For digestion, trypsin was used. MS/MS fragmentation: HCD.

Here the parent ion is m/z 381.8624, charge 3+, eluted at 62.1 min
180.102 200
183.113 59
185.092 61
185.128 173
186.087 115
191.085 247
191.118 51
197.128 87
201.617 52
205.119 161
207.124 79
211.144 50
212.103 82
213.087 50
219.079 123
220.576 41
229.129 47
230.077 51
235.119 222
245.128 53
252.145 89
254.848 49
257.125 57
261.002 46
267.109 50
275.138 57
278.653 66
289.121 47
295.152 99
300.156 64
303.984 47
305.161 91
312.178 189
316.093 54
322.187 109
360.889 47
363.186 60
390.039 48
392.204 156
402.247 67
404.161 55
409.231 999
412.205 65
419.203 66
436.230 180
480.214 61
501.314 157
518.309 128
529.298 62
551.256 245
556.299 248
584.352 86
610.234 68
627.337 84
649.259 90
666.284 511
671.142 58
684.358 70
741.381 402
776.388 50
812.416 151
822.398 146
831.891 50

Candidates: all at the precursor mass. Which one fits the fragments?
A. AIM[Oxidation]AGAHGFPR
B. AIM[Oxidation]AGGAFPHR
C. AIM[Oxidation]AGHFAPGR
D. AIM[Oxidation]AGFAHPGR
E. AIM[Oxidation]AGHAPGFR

B - AIM[Oxidation]AGGAFPHR. Matched fragment ions of the b and y series: 4 for A, 10 for B, 4 for C, 4 for D and 6 for E.

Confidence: 99%
Peak identities: 312.178 [y2] | 409.231 [y3] | 205.119 [y3++] | 556.299 [y4] | 278.653 [y4++] | 627.337 [y5] | 684.358 [y6] | 741.381 [y7] | 812.416 [y8] | 185.128 [b2] | 295.152 [y2-NH3] | 392.204 [y3-NH3] | 186.087 [internal AGG] | 257.125 [internal AGGA]